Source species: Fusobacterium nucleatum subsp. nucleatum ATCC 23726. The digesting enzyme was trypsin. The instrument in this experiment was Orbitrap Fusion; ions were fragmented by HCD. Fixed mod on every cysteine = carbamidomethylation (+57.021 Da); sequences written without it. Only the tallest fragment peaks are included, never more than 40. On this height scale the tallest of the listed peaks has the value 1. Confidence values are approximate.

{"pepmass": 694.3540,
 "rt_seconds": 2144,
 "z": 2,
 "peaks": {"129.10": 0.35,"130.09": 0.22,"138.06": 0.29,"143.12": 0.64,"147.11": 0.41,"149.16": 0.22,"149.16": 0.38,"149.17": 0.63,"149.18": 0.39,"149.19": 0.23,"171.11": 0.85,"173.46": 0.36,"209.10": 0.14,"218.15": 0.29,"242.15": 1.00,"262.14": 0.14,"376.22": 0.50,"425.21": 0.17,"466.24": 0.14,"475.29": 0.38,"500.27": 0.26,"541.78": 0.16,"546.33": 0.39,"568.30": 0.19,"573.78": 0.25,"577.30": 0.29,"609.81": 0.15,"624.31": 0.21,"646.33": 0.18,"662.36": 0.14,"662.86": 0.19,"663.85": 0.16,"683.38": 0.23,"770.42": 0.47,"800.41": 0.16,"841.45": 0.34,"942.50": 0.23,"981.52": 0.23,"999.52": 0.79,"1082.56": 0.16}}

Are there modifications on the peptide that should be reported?
Yes, namely oxidation on M4.

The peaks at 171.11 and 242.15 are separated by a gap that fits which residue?
The observed gap, 71.04, agrees with the residue mass of alanine (A), 71.04.

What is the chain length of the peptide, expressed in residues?
15 residues.

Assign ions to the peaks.
147.11: y1 +K; 218.15: y2 +A; 376.22: y4 +GT; 475.29: y5 +V; 546.33: y6 +A; 683.38: y7 +H; 770.42: y8 +S; 841.45: y9 +A; 942.50: y10 +T; 999.52: y11 +G; 500.27: y11^2+; 573.78: y12^2+ +M[Oxidation]; 171.11: b2 +GL; 242.15: b3 +A; 129.10: y1-H2O; 130.09: y1-NH3; 981.52: y11-H2O; 1082.56: y12-CH4SO; 541.78: y12-CH4SO^2+; 143.12: a2; 662.36: parent-CH4SO^2+; 209.10: internal HA; 662.86: parent-CH4SO^2+ M+1

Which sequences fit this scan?
GLAM[Oxidation]GTASHAVGTAK (0.99)